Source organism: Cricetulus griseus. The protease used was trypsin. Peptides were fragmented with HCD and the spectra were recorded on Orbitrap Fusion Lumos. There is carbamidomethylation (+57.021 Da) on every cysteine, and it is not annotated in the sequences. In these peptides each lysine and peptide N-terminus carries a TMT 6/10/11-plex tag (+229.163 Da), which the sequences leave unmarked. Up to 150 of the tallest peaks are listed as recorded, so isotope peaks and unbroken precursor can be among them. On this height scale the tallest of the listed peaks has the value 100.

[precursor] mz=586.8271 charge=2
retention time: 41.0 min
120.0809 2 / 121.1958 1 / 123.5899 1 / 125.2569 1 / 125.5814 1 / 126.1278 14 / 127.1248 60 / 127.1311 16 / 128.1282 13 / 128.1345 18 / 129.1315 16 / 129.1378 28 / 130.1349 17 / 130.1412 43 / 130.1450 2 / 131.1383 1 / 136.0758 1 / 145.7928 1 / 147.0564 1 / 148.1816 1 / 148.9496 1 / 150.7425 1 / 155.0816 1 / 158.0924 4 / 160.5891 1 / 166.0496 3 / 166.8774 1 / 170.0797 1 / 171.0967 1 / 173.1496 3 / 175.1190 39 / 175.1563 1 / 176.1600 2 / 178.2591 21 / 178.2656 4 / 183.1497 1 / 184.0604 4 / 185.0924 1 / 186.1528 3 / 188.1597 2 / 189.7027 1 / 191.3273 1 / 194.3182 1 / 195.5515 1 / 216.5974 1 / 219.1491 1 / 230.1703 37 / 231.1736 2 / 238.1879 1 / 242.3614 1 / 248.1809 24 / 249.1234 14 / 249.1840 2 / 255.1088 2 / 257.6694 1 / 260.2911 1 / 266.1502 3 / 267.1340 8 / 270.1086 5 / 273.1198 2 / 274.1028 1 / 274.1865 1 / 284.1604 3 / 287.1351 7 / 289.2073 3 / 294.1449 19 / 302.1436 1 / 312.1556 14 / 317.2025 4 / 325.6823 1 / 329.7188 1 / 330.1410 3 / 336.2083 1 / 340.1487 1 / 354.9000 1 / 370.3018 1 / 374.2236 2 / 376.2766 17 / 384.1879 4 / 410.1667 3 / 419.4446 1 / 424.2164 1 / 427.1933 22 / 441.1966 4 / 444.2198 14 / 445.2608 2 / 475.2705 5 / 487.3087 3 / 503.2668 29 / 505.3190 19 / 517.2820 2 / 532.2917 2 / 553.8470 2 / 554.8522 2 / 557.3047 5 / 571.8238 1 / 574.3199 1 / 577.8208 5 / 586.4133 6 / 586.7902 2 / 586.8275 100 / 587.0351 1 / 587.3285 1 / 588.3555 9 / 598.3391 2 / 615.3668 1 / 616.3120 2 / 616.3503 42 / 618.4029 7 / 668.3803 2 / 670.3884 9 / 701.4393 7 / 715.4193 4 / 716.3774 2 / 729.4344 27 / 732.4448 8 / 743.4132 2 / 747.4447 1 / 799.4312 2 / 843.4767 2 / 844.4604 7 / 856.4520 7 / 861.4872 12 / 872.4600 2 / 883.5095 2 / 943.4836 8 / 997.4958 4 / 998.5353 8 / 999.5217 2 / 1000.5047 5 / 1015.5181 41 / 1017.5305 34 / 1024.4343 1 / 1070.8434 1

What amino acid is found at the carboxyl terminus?
The residue is arginine (R).

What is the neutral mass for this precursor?
1171.640 Da = 2 × (m/z − 1.00728).

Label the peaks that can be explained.
175.1190 y1, 444.2198 y4, 557.3047 y5, 670.3884 y6, 799.4312 y7, 856.4520 y8, 317.2025 b1, 374.2236 b2, 503.2668 b3, 616.3503 b4, 729.4344 b5, 883.5095 b7, 998.5353 b8, 158.0924 y1-NH3, 273.1198 y2-NH3, 330.1410 y3-NH3, 427.1933 y4-NH3, 598.3391 b4-H2O, 289.2073 a1, 475.2705 a3, 588.3555 a4, 701.4393 a5, 577.8208 precursor-H2O^2, 586.8275 precursor^2, 270.1086 internal PGD, 230.1703 tag ion, 126.1278 reporter, 127.1248 reporter, 127.1311 reporter, 128.1282 reporter, 128.1345 reporter, 129.1315 reporter, 129.1378 reporter, 130.1349 reporter, 130.1412 reporter, 130.1450 reporter, 131.1383 reporter, 231.1736 tag ion M+1, 587.3285 precursor^2 M+1

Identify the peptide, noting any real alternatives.
* SGELLPGDR (0.99)